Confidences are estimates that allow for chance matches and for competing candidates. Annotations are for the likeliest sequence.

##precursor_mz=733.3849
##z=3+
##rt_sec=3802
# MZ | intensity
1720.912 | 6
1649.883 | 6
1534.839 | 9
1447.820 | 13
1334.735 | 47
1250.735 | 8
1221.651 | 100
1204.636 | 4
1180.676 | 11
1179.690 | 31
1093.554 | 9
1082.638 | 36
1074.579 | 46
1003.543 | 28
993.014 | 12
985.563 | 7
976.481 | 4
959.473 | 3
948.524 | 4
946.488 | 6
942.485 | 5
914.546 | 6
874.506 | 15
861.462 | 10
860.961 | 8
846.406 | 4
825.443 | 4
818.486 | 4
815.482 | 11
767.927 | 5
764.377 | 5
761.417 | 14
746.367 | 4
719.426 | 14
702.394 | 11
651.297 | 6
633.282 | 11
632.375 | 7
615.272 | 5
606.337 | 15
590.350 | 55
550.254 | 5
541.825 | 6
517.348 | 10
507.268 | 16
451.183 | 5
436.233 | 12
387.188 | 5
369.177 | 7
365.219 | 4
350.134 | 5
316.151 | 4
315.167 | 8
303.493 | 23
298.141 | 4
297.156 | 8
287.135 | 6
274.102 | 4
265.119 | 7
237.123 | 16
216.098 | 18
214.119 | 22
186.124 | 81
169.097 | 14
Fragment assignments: {"517.348": "y_4", "632.375": "y_5 +D", "761.417": "y_6 +E", "874.506": "y_7 +I", "1003.543": "y_8 +E", "1074.579": "y_9 +A", "1221.651": "y_10 +F", "1334.735": "y_11 +I", "1447.820": "y_12 +L", "1534.839": "y_13 +S", "767.927": "y_13(2+)", "1649.883": "y_14 +D", "825.443": "y_14(2+)", "1720.912": "y_15 +A", "860.961": "y_15(2+)", "942.485": "y_16(2+) +Y", "993.014": "y_17(2+) +T", "214.119": "b_2 +NV", "315.167": "b_3 +T", "297.156": "b_3-H2O", "298.141": "b_3-NH3", "846.406": "b_8-H2O", "186.124": "a_2", "237.123": "internal TY-CO", "265.119": "internal TY", "274.102": "internal ADS", "316.151": "internal DSL", "350.134": "internal YAD", "387.188": "internal ADSL", "451.183": "internal TYAD", "861.462": "y_15(2+) M+1"}
Assignment: NVTYADSLIFAEIEDTIRK (99%)
Chemical formula: C98H156N24O33
Calculated monoisotopic mass: 2197.1267 Da
Explained intensity: 58%
Bond coverage: 14 of 18
Protein match: Trans-1,2-dihydrobenzene-1,2-diol dehydrogenase (Dmel\CG3609, Q9VQB4)
Residues: 306-324
Protein's organism: Drosophila melanogaster
Observed mass: 2197.133 Da
Probably mixed in: DGSLNYIEENDEVLVAGFGR/3 at m/z 733.02, with y_4 436.233, y_5 507.268, y_6 606.337, y_7 719.426, y_8 818.486

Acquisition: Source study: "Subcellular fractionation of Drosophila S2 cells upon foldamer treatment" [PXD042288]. Species sampled: Drosophila melanogaster. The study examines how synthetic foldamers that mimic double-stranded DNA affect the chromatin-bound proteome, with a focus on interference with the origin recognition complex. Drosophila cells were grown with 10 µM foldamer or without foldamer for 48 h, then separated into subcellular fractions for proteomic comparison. Cells were separated with a subcellular protein fractionation kit with an adapted MNase step, then digested by iST with SP3. Peptides were run on nanoLC C18 with a 50-min gradient and DDA on a Q Exactive HF or Orbitrap Exploris 480. Recorded for this sample: material: cultured cells; medium: Schneider's Drosophila medium; time: 48 h. The peptides result from digestion with trypsin. Acquisition: HCD on Q Exactive HF.